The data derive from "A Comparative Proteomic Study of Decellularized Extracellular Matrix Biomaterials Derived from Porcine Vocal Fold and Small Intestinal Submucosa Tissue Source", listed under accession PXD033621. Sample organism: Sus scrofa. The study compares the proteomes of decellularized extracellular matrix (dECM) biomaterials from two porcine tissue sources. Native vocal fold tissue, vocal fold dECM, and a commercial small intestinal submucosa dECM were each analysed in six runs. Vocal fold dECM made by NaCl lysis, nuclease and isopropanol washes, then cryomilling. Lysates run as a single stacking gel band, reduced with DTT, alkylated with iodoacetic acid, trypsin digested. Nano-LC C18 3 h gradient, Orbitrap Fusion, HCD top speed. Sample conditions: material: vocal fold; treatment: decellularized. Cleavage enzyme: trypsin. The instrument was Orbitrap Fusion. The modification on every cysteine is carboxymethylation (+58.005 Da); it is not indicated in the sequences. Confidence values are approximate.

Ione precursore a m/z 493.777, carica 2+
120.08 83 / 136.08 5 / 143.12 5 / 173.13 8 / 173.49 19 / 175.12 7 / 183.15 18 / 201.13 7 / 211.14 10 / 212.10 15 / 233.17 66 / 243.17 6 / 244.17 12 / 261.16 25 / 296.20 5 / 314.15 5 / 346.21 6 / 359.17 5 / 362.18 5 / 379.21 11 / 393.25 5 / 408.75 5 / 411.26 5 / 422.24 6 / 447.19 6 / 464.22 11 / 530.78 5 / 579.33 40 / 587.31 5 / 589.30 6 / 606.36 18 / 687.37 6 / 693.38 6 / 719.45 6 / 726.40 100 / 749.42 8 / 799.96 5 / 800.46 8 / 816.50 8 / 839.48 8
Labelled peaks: 175.12 = y1 +R; 379.21 = y3 +FG; 579.33 = y5 +SL; 726.40 = y6 +F; 839.48 = y7 +L; 261.16 = b2 +FL; 362.18 = y3-17; 233.17 = a2; 173.13 = internal SL-28; 201.13 = internal SL; 120.08 = imm(F)
Rank 1: FLFSLFGR
Match probability: 99%
Next best: none found
Molecular formula: C50H71N11O10; Theoretical neutral mass: 985.5385 Da; Intensity explained: 61%; Taxon: Sus scrofa; Observed mass: 985.539 Da